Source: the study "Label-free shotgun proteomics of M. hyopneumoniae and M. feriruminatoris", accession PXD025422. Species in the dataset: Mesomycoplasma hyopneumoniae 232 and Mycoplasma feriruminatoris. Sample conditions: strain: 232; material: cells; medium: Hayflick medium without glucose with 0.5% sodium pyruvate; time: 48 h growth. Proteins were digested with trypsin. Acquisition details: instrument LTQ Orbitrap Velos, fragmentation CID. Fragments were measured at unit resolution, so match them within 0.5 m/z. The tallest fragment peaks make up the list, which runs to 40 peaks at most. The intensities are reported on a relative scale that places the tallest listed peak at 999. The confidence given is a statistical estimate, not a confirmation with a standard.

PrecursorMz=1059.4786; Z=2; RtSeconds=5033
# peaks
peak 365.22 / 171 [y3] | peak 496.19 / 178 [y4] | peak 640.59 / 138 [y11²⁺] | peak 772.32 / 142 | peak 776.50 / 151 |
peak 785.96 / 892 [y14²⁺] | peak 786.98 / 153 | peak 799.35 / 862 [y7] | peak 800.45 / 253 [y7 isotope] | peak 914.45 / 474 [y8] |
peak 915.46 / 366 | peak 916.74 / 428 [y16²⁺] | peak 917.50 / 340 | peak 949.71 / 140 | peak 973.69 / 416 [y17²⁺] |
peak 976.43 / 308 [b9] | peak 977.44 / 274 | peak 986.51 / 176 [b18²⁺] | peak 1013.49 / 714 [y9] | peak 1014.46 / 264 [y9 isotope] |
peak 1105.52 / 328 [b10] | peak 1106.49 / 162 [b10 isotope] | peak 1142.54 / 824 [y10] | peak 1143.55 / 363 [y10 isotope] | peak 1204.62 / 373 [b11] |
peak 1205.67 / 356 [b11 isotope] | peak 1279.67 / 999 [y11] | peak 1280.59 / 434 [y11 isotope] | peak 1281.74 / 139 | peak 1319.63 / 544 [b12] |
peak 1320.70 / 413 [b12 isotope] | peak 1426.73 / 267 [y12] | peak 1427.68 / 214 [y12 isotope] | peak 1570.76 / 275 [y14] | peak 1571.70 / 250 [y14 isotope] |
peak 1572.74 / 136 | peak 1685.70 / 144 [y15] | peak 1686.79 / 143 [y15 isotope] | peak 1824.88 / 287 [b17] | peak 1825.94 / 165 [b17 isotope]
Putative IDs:
1. ATLFDGSFHEVDSSEMAFK	99%
Modified residues: none
Formula: C94H136N22O32S
Calculated mass: 2116.9412 Da
Mass error: +0.7 ppm
Explained intensity: 87%
Protein: Elongation factor G (fusA, Q601W8)
Precursor neutral mass: 2116.943 Da